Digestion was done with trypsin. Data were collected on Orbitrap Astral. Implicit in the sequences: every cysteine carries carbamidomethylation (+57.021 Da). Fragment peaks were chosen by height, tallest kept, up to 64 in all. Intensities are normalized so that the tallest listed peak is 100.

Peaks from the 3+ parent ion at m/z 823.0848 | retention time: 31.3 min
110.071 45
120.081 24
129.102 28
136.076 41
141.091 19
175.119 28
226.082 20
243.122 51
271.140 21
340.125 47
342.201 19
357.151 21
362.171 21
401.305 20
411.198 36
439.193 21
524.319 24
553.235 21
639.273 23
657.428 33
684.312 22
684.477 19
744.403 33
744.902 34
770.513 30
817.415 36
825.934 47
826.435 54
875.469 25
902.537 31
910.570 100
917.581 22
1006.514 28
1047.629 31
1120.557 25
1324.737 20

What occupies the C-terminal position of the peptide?
R, arginine.

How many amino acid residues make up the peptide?
21 residues.

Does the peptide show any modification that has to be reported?
No.

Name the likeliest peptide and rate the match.
- QNNVDFVYYGGYHPELGLILR (secure, 99%)

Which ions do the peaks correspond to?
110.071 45 imm. H
120.081 24 imm. F
129.102 28 ?
136.076 41 imm. Y
141.091 19 ?
175.119 28 y1
226.082 20 b2-NH3
243.122 51 ?
271.140 21 ?
340.125 47 b3-NH3
342.201 19 ?
357.151 21 b3
362.171 21 internal-VDF
401.305 20 ?
411.198 36 ?
439.193 21 b4-NH3
524.319 24 y9++
553.235 21 b5-H2O
639.273 23 ?
657.428 33 ?
684.312 22 ?
684.477 19 y6
744.403 33 y13++
744.902 34 y13++ M+1
770.513 30 ?
817.415 36 p-NH3+++
825.934 47 y14++
826.435 54 y14++ M+1
875.469 25 y15++
902.537 31 ?
910.570 100 y8
917.581 22 ?
1006.514 28 y17++
1047.629 31 y9
1120.557 25 ?
1324.737 20 y12